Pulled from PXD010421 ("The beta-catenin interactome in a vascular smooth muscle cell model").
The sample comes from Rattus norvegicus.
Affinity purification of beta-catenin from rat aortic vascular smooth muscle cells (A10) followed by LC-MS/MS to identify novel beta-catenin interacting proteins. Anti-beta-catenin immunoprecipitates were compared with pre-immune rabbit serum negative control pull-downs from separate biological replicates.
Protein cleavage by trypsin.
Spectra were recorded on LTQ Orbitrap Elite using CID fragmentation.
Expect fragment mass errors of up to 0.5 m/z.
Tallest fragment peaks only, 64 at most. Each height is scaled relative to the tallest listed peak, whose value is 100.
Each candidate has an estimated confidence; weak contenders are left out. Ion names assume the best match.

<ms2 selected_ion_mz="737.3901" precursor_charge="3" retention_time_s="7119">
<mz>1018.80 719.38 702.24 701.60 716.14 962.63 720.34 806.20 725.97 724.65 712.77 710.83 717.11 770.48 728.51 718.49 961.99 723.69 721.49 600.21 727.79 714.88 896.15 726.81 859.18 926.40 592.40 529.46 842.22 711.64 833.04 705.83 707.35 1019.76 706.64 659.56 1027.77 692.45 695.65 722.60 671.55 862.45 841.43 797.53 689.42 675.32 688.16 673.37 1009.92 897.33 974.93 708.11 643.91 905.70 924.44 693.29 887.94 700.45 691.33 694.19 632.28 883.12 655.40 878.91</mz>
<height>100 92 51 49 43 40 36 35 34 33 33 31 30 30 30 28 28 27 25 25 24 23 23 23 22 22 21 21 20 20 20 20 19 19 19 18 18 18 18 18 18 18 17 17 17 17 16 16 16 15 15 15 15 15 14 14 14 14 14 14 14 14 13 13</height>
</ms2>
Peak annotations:
ion	m/z
b19²⁺	1018.80
b15²⁺	806.20
b14²⁺	770.48
b18²⁺	961.99
y5	600.21
b11²⁺	592.40
y4	529.46
b13²⁺	705.83
y9	1027.77
y6	671.55
b7 or b16²⁺	841.43
b17²⁺	905.70
Candidate: [Carbamidomethyl]-HILGFDTGDAVLNEAAQILR
Est. probability: 40%
Observed mass: 2209.148 Da